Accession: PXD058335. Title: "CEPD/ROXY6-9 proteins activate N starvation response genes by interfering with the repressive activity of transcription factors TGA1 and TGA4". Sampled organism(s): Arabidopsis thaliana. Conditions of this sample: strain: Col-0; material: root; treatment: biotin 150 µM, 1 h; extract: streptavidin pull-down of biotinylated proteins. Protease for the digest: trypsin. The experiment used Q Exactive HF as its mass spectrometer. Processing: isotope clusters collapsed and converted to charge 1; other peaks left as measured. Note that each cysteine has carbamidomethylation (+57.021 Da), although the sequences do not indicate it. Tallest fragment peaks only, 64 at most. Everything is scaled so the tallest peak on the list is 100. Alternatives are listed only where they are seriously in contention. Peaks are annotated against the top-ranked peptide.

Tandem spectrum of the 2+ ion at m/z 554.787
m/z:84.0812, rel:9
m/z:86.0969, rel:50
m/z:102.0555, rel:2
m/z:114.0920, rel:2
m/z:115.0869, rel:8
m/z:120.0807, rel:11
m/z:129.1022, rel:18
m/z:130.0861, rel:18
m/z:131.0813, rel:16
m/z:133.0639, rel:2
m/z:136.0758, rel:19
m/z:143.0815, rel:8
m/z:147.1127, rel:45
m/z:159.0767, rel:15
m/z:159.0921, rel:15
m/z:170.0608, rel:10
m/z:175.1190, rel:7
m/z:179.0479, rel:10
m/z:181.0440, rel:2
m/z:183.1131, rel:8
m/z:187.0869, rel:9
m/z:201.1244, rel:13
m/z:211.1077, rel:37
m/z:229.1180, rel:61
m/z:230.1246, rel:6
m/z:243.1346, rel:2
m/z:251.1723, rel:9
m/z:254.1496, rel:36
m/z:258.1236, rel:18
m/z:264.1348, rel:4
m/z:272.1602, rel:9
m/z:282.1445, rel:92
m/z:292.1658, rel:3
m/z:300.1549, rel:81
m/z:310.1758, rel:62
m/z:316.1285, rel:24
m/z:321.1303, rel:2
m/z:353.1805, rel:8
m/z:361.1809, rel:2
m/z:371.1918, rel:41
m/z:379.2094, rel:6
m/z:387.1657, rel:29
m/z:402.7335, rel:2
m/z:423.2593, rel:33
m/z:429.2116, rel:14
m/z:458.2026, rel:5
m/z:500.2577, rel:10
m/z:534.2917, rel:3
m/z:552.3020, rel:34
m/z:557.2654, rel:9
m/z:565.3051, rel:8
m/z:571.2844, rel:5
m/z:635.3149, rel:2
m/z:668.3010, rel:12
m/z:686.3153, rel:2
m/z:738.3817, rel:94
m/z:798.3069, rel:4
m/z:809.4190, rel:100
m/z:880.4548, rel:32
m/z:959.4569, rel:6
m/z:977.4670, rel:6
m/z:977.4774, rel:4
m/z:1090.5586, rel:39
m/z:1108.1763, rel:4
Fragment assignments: 147.1127: y1, 310.1758: y2, 423.2593: y3, 552.3020: y4, 738.3817: y5, 809.4190: y6, 880.4548: y7, 229.1180: b2, 300.1549: b3, 371.1918: b4, 557.2654: b5, 686.3153: b6, 129.1022: y1-H2O, 130.0861: y1-NH3, 292.1658: y2-H2O, 534.2917: y4-H2O, 361.1809: y5-NH3 2+, 211.1077: b2-H2O, 282.1445: b3-H2O, 353.1805: b4-H2O, 668.3010: b6-H2O, 114.0920: a1, 201.1244: a2, 272.1602: a3, 115.0869: int(AA-CO), 131.0813: int(SA-CO), 143.0815: int(AA), 159.0767: int(SA), 243.1346: int(EL), 258.1236: int(AW), 316.1285: int(WE), 387.1657: int(AWE), 429.2116: int(WEL), 458.2026: int(AAWE), 84.0812: K-NH3 immonium, 86.0969: L/I immonium, 102.0555: E immonium, 136.0758: Y immonium, 159.0921: W immonium
Top hit: (fo)-LSAAWELYK, 75% or LS(fo)AAWELYK, 15%
The doubt is over which residue is modified.